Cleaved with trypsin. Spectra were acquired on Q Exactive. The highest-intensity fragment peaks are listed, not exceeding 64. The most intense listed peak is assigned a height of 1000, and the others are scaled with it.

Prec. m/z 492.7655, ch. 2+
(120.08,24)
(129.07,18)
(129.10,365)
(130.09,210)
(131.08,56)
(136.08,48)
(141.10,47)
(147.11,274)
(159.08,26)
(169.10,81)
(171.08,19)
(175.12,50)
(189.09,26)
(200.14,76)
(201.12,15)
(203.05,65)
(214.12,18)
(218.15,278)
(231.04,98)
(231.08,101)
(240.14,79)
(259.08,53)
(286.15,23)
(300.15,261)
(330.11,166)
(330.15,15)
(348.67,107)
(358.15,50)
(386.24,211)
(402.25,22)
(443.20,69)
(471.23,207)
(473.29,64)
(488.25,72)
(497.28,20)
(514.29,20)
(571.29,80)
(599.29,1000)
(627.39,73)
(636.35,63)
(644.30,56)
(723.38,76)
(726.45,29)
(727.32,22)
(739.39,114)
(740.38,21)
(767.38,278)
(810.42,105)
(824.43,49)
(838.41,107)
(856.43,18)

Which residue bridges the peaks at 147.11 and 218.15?
Observed difference: 71.04. Matching residue: alanine (A). Residue mass: 71.04.

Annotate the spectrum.
y1 +K at 147.11 | y2 +A at 218.15 | y4 +PA at 386.24 | y6 +LQ at 627.39 | y7 +V at 726.45 | b2 +M[Oxidation]E[Dehydrated] at 259.08 | b3 +V at 358.15 | b4 +L at 471.23 | b5 +Q at 599.29 | b7 +PA at 767.38 | b8 +A at 838.41 | y1-18 at 129.10 | y1-17 at 130.09 | y2-18 at 200.14 | y2-17 at 201.12 | y5-17 at 497.28 | a2 at 231.08 | a3 at 330.15 | a7 at 739.39 | a8 at 810.42 | int PA-28 at 141.10 | int PA at 169.10 | int PAA at 240.14

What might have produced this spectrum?
M[Oxidation]E[Dehydrated]VLQPAAK - 0.90

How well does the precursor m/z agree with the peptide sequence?
The computed m/z is 492.7628; the error is therefore +5.5 ppm.

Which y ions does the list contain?
y1, y2, y4, y6 and y7.

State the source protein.
T-complex protein 1 subunit delta (CCT4, Q9LV21), residues 77 to 85 (shared; other genes: 1).

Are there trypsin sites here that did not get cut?
Missed cleavages: none.